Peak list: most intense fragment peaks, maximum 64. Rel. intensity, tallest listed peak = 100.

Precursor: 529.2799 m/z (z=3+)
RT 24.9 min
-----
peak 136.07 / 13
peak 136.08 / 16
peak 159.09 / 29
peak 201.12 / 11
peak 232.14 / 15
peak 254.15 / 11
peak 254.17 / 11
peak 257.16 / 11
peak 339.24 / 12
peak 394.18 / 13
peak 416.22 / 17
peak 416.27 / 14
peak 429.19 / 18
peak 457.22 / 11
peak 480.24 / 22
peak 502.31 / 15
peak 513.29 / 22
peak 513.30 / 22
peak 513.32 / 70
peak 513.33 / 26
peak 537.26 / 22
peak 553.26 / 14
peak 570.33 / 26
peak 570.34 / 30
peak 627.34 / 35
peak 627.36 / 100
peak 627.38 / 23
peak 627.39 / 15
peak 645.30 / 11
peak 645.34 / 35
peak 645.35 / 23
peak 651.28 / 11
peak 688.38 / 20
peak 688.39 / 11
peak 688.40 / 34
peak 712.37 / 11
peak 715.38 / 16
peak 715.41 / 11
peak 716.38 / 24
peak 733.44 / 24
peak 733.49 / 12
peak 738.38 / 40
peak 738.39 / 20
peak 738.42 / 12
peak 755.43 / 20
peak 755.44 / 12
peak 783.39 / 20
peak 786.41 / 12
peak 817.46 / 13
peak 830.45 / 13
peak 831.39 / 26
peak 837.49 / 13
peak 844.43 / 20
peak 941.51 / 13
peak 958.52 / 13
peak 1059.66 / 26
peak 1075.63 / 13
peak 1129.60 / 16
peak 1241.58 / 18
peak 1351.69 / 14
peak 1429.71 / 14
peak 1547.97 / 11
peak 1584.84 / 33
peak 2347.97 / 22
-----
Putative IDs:
  DPRLYWQGGPALGR: 0.99
Elemental formula: C72H108N22O19; Calculated mass: 1584.8161 Da; Matched intensity: 37%; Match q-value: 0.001; Species: Homo sapiens; Observed mass: 1584.818 Da; Stretches of unproven order: D1-Y5, A11-L12, G13-R14
Fragment assignments: 136.08 immonium Y, 159.09 immonium W, 232.14 y2, 257.16 y5 2+, 416.22 b6 2+, 416.27 y4, 429.19 int WQGG, 480.24 b7 2+, 513.32 y5, 537.26 b9 2+, 570.33 y6, 627.34 b5-H2O, 627.36 y7, 645.34 b5, 738.39 y8-NH3, 755.43 y8, 941.51 y9

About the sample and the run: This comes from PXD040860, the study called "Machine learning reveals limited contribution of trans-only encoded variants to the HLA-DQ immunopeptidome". The specimen is from Homo sapiens. Recorded for this sample: run type: fraction series; strain: IHW09043; material: HLA-homozygous B lymphoblastoid cells; medium: RPMI with 15% fetal bovine serum and sodium pyruvate; extract: HLA-DQ-bound peptides (SPVL3 antibody affinity eluate); fraction: RP-HPLC fraction 21. The peptides were measured without protease digestion. Measured on TripleTOF 5600.